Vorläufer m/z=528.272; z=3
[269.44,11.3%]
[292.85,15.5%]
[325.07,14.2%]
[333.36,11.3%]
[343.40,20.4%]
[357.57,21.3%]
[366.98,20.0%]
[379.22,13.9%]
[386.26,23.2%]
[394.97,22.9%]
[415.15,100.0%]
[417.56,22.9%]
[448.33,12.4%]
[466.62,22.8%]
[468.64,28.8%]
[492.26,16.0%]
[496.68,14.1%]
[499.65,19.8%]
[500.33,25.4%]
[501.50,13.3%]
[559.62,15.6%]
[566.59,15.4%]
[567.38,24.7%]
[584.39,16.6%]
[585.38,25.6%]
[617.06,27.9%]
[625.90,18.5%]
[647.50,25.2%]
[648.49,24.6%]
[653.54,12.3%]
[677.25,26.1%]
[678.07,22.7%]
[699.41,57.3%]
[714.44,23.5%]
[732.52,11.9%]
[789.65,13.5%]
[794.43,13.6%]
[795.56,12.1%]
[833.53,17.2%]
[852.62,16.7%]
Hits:
- RTQPTFGFTVN(deam)WK: 0.45
- RTQ(deam)PTFGFTVNWK: 0.35
- none of these: 0.20
Same sequence; the site is what is uncertain.
Peak identities (best match): 292.85 [b5++] | 333.36 [y2] | 386.26 [b3] | 394.97 [b7++] | 448.33 [y3] | 468.64 [b8++] | 500.33 [y8++] | 567.38 [b5-NH3] | 584.39 [b5] | 617.06 [b11-H2O++] | 625.90 [b11++] | 852.62 [y7]

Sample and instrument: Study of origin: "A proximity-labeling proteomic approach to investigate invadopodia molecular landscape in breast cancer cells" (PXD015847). The biological material was derived from Homo sapiens. The sample: strain: MDA-MB-231; material: cells; extract: avidin pulldown of biotinylated proteins. The peptides result from digestion with trypsin. The mass spectrometer used for acquisition was LTQ Orbitrap Velos. Fragment tolerance: 0.5 m/z.